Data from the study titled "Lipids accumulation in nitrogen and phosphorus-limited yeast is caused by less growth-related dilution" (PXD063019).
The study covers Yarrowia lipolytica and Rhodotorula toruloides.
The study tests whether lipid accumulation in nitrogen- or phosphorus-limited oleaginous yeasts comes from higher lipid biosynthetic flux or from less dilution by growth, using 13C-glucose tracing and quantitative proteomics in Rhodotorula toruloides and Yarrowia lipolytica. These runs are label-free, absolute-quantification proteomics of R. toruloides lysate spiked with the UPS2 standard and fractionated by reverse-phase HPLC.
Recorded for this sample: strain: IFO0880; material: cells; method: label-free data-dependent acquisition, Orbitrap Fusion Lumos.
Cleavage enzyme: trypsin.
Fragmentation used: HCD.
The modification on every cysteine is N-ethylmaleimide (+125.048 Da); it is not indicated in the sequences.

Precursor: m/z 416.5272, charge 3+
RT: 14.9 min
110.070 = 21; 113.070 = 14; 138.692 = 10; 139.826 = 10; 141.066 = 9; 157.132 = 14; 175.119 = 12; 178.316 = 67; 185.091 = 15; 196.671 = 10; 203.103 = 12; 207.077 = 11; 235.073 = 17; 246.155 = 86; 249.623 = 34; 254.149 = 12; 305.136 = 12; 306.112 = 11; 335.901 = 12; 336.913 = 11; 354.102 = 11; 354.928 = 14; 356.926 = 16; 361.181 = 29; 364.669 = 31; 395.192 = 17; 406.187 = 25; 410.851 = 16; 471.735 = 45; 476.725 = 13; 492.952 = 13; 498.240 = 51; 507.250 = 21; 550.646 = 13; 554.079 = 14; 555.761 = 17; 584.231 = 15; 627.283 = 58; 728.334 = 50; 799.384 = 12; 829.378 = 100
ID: M(ox)SAITTEHDAR
Confidence in the match: 99%
Elemental formula: C49H82N16O20S; Theoretical neutral mass: 1246.5612 Da; Precursor error: -1.1 ppm; Explained intensity: 69%; Bond coverage: 9 of 10
Identified fragments:
110.070 = 21 [H immonium]; 113.070 = 14 [?]; 138.692 = 10 [?]; 139.826 = 10 [?]; 141.066 = 9 [?]; 157.132 = 14 [?]; 175.119 = 12 [y1]; 178.316 = 67 [?]; 185.091 = 15 [int. TT-H2O]; 196.671 = 10 [?]; 203.103 = 12 [int. TT]; 207.077 = 11 [a2]; 235.073 = 17 [b2]; 246.155 = 86 [y2]; 249.623 = 34 [y4++]; 254.149 = 12 [?]; 305.136 = 12 [y5-H2O++]; 306.112 = 11 [b3]; 335.901 = 12 [?]; 336.913 = 11 [?]; 354.102 = 11 [?]; 354.928 = 14 [?]; 356.926 = 16 [?]; 361.181 = 29 [y3]; 364.669 = 31 [y6++]; 395.192 = 17 [p-CH4SO+++]; 406.187 = 25 [y7-H2O++]; 410.851 = 16 [p-NH3+++]; 471.735 = 45 [y8++]; 476.725 = 13 [?]; 492.952 = 13 [?]; 498.240 = 51 [y4]; 507.250 = 21 [y9++]; 550.646 = 13 [?]; 554.079 = 14 [?]; 555.761 = 17 [?]; 584.231 = 15 [?]; 627.283 = 58 [y5]; 728.334 = 50 [y6]; 799.384 = 12 [?]; 829.378 = 100 [y7]